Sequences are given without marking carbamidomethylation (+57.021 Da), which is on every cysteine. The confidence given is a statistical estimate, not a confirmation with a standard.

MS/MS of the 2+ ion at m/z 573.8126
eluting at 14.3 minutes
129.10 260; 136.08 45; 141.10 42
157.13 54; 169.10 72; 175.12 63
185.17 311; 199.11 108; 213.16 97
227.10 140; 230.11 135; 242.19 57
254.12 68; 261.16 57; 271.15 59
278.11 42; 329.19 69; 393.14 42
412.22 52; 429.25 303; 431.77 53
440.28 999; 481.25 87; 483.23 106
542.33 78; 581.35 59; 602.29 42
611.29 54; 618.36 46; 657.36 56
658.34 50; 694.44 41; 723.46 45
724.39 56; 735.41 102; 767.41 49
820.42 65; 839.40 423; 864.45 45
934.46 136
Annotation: 261.16: y2 | 429.25: y4 | 542.33: y5 | 657.36: y6 | 820.42: y7 | 934.46: y8 | 213.16: b2 | 129.10: y1-H2O | 412.22: y4-NH3 | 185.17: a2 | 393.14: internal NYD | 136.08: imm(Y)
Sequence: VINYDLPANK
Estimated confidence: firm, 99%
Calculated monoisotopic mass: 1145.6081 Da
Error: +2.2 ppm
Share of listed intensity explained: 32%
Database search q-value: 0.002
Source protein: ATP-dependent RNA helicase eIF4A (TIF1, P10081)
Precursor neutral mass: 1145.611 Da
Termini: one end was not made by the enzyme
Stretches of unproven order: V1-I2, P7-A8, N9-K10

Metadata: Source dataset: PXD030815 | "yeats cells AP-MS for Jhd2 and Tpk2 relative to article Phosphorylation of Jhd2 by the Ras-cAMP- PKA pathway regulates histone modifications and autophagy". Species sampled: Saccharomyces cerevisiae. Digestion: trypsin. Instrument and fragmentation method: Q Exactive HF, HCD.